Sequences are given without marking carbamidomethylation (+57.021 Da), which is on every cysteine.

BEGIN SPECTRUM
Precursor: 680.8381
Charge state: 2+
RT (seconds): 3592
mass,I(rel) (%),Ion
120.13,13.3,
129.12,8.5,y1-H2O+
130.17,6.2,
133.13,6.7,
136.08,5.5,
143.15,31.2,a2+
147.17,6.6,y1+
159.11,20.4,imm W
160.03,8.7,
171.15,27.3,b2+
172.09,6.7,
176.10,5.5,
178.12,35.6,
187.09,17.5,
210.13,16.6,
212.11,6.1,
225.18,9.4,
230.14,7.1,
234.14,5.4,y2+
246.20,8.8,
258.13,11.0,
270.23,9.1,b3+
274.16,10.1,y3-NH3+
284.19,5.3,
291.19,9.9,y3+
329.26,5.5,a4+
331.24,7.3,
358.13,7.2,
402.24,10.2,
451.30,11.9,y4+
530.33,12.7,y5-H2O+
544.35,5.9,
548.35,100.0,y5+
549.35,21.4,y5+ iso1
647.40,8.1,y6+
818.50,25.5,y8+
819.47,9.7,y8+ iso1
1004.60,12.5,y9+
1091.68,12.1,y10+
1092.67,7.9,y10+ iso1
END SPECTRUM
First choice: GLVSWGNVPCGSK, probability 99%
PTMs: only the fixed ones; Elemental formula: C59H93N17O18S; Monoisotopic mass: 1359.6605 Da; Backbone bonds with an ion: 10 of 12; Observed mass: 1359.662 Da; Order not fixed by the main ion series: G1-L2, G6-N7

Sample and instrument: Digest: trypsin. Fragmented using HCD. Fragment masses are of low resolution, good to about 0.5 m/z.